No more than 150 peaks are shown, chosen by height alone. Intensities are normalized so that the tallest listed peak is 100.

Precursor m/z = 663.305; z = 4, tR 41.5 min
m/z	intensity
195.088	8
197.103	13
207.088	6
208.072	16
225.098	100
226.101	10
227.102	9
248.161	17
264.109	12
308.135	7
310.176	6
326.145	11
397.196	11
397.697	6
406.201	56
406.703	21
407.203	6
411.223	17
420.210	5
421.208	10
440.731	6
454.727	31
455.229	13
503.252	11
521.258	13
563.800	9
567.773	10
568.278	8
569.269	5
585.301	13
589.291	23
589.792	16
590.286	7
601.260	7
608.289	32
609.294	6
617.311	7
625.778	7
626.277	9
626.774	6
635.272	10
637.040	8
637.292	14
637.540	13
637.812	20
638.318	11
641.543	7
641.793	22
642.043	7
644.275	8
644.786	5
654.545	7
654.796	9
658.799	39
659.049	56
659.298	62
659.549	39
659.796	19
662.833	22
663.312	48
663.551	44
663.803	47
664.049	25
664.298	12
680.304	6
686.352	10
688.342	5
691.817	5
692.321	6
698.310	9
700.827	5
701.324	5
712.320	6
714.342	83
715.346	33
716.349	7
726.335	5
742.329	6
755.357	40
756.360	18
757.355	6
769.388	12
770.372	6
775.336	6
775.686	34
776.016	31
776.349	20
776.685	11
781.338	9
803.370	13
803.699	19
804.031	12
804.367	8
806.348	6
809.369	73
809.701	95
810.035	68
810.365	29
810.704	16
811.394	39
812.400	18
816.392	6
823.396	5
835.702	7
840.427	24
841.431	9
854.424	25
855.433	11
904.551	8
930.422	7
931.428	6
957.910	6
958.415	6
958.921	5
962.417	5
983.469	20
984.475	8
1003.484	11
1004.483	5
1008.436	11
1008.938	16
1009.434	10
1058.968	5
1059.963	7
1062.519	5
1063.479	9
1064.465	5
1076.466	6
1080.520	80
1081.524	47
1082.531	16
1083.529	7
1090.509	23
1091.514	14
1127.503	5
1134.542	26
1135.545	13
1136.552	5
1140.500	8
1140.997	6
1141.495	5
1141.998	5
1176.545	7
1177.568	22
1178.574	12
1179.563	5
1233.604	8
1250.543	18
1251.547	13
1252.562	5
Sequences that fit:
* SHTGERPFQC[Carbamidomethyl]SLC[Carbamidomethyl]SYASRDTYK (90%)
Modifications: carbamidomethylation on C10 and carbamidomethylation on C13; Formula: C111H168N34O38S2; Bond coverage: 11 of 21; Protein match: Transcriptional repressor CTCF (CTCF, P49711); Species: Homo sapiens; Neutral mass: 2649.191 Da
Fragment ions:
197.10 → a2
207.09 → b2-H2O
225.10 → b2
226.10 → b2+i
308.14 → b3-H2O
310.18 → y2
326.15 → b3
411.22 → y3
625.78 → y10²⁺
626.28 → y10²⁺+i
626.77 → y10²⁺+2i
635.27 → b11-H2O²⁺
641.54 → y21⁴⁺
644.28 → b11²⁺
658.80 → p-H2O⁴⁺
659.05 → p-NH3⁴⁺
659.30 → p-NH3⁴⁺+i
659.55 → p-NH3⁴⁺+2i
659.80 → p-NH3⁴⁺+3i
691.82 → b12-H2O²⁺
692.32 → b12-NH3²⁺
700.83 → b12²⁺
701.32 → b12²⁺+i
769.39 → y6
775.69 → y19³⁺
776.02 → y19³⁺+i
776.35 → y19³⁺+2i
776.69 → y19³⁺+3i
809.37 → y20³⁺
809.70 → y20³⁺+i
810.04 → y20³⁺+2i
810.37 → y20³⁺+3i
823.40 → y7-NH3
840.43 → y7
841.43 → y7+i
1003.48 → y8
1004.48 → y8+i
1090.51 → y9
1091.51 → y9+i
1250.54 → y10
1251.55 → y10+i
1252.56 → y10+2i

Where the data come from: Sample origin: Homo sapiens. Sample conditions: strain: U2OS; treatment: hydroxyurea; time: 2 h; extract: His10-SUMO-2 conjugate purification (denaturing). The digesting enzyme was trypsin. The technique used to fragment the peptides was HCD.